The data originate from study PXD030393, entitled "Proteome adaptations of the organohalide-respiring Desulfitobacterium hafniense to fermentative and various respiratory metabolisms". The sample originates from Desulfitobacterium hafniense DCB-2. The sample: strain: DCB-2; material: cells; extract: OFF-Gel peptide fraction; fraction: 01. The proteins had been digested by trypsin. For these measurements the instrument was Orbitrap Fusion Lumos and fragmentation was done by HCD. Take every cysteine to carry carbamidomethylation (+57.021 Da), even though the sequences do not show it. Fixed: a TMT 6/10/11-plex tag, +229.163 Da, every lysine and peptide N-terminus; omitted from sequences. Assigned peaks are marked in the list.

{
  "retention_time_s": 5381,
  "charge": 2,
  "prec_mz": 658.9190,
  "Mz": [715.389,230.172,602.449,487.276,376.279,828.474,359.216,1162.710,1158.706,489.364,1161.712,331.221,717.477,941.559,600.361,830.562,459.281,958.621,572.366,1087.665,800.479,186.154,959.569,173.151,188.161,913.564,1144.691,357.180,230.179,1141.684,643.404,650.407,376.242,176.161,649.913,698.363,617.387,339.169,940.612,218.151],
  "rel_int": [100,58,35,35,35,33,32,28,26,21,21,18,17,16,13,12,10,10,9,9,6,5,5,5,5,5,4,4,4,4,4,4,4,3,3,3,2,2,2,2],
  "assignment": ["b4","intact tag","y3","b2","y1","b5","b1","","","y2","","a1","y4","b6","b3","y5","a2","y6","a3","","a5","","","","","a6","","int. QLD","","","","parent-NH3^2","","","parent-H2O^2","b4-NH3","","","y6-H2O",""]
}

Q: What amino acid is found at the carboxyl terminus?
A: That is lysine (K).

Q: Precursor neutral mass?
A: Result 1315.823 Da; calc: (m/z − 1.00728) × 2.

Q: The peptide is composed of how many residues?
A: 7 residues.

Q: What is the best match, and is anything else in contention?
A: EQLDLLK (confidence 0.99)

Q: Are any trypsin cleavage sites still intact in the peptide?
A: No, none.

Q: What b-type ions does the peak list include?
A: b1, b2, b3, b4, b5 and b6.